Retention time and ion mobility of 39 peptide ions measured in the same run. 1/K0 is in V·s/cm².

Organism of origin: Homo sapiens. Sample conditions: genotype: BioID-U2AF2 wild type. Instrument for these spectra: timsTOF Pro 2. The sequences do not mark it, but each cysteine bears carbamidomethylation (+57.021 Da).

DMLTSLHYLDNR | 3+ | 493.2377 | 70.8 min | 0.811
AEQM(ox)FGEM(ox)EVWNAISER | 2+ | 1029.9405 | 77.2 min | 1.181
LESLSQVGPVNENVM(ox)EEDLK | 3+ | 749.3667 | 66.7 min | 0.933
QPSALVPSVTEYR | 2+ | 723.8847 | 60.9 min | 1.040
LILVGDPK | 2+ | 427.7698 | 55.0 min | 0.810
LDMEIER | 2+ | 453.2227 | 48.3 min | 0.818
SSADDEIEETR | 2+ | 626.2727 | 32.5 min | 0.938
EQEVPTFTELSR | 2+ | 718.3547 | 63.4 min | 0.998
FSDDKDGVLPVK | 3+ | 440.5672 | 46.7 min | 0.818
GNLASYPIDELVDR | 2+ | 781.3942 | 78.1 min | 1.068
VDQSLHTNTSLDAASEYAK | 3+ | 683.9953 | 52.5 min | 0.922
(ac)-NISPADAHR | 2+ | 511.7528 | 34.7 min | 0.877
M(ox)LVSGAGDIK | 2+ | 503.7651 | 39.5 min | 0.873
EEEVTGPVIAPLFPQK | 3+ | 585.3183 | 81.0 min | 0.937
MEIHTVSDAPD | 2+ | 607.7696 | 45.2 min | 0.934
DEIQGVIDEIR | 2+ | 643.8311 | 75.0 min | 0.963
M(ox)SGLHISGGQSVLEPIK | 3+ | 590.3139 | 59.9 min | 0.940
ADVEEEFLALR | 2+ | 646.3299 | 78.0 min | 0.943
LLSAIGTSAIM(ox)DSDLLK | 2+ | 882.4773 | 82.3 min | 1.135
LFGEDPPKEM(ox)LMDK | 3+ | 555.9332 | 56.7 min | 0.842
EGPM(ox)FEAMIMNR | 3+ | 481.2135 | 69.8 min | 0.785
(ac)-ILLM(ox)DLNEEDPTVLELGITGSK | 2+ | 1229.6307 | 101.1 min | 1.319
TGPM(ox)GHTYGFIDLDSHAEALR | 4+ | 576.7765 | 63.6 min | 0.926
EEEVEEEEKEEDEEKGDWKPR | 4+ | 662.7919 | 38.9 min | 0.926
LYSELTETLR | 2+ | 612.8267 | 61.6 min | 0.954
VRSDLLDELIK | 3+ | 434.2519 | 73.8 min | 0.772
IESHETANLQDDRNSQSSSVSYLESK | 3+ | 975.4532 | 45.8 min | 1.063
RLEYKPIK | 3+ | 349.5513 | 26.9 min | 0.730
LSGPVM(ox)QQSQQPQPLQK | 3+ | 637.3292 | 43.0 min | 0.901
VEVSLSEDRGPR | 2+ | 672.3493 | 37.7 min | 1.008
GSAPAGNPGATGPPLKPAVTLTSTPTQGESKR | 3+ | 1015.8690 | 55.3 min | 1.243
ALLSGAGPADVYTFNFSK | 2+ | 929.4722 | 84.3 min | 1.150
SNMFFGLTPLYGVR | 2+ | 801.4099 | 93.4 min | 1.051
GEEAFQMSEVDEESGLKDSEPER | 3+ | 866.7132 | 60.4 min | 0.951
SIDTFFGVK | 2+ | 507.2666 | 69.5 min | 0.853
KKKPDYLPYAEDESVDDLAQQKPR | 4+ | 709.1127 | 53.2 min | 0.998
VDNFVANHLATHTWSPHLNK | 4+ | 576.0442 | 58.2 min | 0.892
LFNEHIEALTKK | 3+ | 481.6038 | 48.4 min | 0.787
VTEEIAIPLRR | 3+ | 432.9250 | 56.3 min | 0.782